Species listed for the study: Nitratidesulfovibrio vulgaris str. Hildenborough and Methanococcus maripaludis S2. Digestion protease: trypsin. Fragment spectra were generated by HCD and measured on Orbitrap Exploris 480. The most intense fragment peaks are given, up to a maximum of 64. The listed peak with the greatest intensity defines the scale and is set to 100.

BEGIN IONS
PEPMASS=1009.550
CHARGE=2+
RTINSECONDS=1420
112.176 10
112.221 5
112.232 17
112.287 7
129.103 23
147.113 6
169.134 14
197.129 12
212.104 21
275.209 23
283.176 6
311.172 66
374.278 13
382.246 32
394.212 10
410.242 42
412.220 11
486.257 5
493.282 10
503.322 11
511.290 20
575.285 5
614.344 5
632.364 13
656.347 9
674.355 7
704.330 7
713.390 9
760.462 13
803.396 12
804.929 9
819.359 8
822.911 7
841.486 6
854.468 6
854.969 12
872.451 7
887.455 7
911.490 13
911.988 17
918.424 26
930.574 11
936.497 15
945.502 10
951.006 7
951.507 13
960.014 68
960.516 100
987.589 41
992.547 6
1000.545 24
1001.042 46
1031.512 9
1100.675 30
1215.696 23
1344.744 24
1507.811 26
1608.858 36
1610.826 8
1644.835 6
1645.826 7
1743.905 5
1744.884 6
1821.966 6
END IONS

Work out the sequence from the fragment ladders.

Precursor m/z 1009.550, charge 2+, neutral mass 2017.085 Da.

y ladder, read from the C-terminal end, beginning with water plus a proton (19.018):
y1 147.113: +128.095 = K
y2 275.209: +128.096 = K
y3 374.278: +99.069 = V
y4 503.322: +129.044 = E
y5 632.364: +129.042 = E
y6 760.462: +128.098 = K
y8 930.574: +170.112 = a gap that could be A + V, or G + L/I
y9 987.589: +57.015 = G
y10 1100.675: +113.086 = L/I
y11 1215.696: +115.021 = D
y12 1344.744: +129.048 = E
y13 1507.811: +163.067 = Y
y14 1608.858: +101.047 = T
y16 1821.966: +213.108 = a gap that could be G + R, or N + V
Between the last y ion and the whole peptide (MH+): 196.13 = a gap that could be P + V

Beginning at a proton (1.007), read the b ions from the N-terminus:
b2 197.129: +196.122 = a gap that could be P + V
b3 311.172: +114.043 = N
b4 410.242: +99.070 = V
b5 511.290: +101.048 = T
b6 674.355: +163.065 = Y
b7 803.396: +129.041 = E
b8 918.424: +115.028 = D
b9 1031.512: +113.088 = L/I
b? 1644.835: +613.323 = residues left unassigned
b? 1743.905: +99.070 = V
Delta (MH+ - H2O - last b): 256.18 = possibly K + K

Putting the steps together: {196.122}NVTYEDLG{170.112}KEEVKK. This is not a full sequence. L stands for leucine or isoleucine, which have the same mass.

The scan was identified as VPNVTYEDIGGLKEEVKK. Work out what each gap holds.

The gap of 196.122 is VP, calculated 196.121.
The gap of 170.112 is GL, calculated 170.106.
Whole peptide: calculated 2017.073 Da, measured 2017.085.

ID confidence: high, 99%
Peak annotations: 129.103 -> y1-H2O, 147.113 -> y1, 169.134 -> a2, 197.129 -> b2, 212.104 -> PN internal, 275.209 -> y2, 283.176 -> a3, 311.172 -> b3, 374.278 -> y3, 382.246 -> a4, 410.242 -> b4, 412.220 -> PNVT internal, 486.257 -> KEEV internal, 493.282 -> b5-H2O, 503.322 -> y4, 511.290 -> b5, 575.285 -> PNVTY internal, 632.364 -> y5, 656.347 -> b6-H2O, 674.355 -> b6, 704.330 -> PNVTYE internal, 760.462 -> y6, 803.396 -> b7, 804.929 -> y14++, 822.911 -> b15++, 854.468 -> y15++, 854.969 -> y15++ M+1, 872.451 -> b16++, 911.490 -> y16++, 911.988 -> y16++ M+1, 918.424 -> b8, 930.574 -> y8, 936.497 -> b17++, 951.006 -> y17-H2O++, 951.507 -> y17-NH3++, 960.014 -> y17++, 960.516 -> y17++ M+1, 987.589 -> y9, 1000.545 -> prec-H2O++, 1001.042 -> prec-NH3++, 1031.512 -> b9, 1100.675 -> y10, 1215.696 -> y11, 1344.744 -> y12, 1507.811 -> y13, 1608.858 -> y14, 1644.835 -> b15, 1645.826 -> b15 M+1, 1743.905 -> b16, 1821.966 -> y16